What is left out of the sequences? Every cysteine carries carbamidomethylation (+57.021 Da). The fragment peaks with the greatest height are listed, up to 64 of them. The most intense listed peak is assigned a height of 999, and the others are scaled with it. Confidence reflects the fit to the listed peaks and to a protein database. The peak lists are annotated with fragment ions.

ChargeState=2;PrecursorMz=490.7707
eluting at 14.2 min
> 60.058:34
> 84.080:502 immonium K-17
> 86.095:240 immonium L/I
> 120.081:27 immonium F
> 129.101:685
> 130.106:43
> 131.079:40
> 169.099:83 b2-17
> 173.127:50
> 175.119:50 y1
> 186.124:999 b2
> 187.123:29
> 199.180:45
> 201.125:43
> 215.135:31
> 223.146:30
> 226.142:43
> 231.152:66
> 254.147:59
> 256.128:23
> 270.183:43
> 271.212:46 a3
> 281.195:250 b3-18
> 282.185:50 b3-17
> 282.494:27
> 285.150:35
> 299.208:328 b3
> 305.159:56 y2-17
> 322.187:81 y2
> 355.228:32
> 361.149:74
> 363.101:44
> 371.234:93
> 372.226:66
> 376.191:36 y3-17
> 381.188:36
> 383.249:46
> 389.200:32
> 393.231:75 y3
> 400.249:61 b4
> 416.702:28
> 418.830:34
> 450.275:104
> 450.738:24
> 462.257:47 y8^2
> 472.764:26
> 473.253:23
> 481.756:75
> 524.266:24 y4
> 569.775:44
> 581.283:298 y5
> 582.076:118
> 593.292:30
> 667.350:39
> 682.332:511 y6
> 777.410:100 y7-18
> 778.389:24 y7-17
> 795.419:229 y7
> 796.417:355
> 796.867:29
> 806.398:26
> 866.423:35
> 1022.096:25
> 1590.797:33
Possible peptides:
- GKLTGMAFR (99%)
Mods: none
Elemental formula: C43H73N13O11S
Theoretical neutral mass: 979.5273 Da
Explained intensity: 60%
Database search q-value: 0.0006
Order not shown by the fragments: none

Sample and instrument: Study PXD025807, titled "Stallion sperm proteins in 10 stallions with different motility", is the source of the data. The sample was taken from Equus caballus. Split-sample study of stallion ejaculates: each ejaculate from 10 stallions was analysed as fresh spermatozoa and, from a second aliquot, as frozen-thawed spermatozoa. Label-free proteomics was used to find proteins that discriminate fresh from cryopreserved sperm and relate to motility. Sample details: material: spermatozoa; method: reversed-phase UHPLC, positive ESI, Q-TOF, auto MS/MS, label-free. Digestion: trypsin. Fragment ions were generated by CID.